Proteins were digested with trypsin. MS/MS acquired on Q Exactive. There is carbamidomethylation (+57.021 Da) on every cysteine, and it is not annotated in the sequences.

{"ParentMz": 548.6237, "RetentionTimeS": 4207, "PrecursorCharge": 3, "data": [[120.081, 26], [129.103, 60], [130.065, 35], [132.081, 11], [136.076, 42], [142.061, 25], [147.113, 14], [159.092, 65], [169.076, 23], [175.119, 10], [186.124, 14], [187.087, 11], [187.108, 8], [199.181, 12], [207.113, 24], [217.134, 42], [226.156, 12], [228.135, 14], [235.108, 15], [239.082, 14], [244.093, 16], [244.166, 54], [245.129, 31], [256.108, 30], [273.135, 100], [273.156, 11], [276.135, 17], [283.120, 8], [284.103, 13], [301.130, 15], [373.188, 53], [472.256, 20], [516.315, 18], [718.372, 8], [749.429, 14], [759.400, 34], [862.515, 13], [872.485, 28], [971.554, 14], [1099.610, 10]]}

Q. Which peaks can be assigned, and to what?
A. y1 (147.113); y2 (244.166); y5 (516.315); y7 (759.400); y8 (872.485); y9 (971.554); y10 (1099.610); b2 (301.130); y1-18 (129.103); y2-18 (226.156); b2-18 (283.120); b2-17 (284.103); a2 (273.135); internal-GK (186.124); internal-PF-28 (217.134); internal-QV (228.135); internal-NE (244.093); internal-PF (245.129); internal-SGK (273.156); internal-FQ (276.135); internal-PFQ (373.188); internal-PFQV (472.256); F immonium (120.081); W immonium (159.092)

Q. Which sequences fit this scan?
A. NWPFQVINESGKPK
Estimated probability: 99%

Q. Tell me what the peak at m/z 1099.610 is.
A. It is y10 at m/z 1099.610: the last 10 residues (QVINESGKPK), charge 1+.

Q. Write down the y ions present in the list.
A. y1, y2, y5, y7, y8, y9 and y10.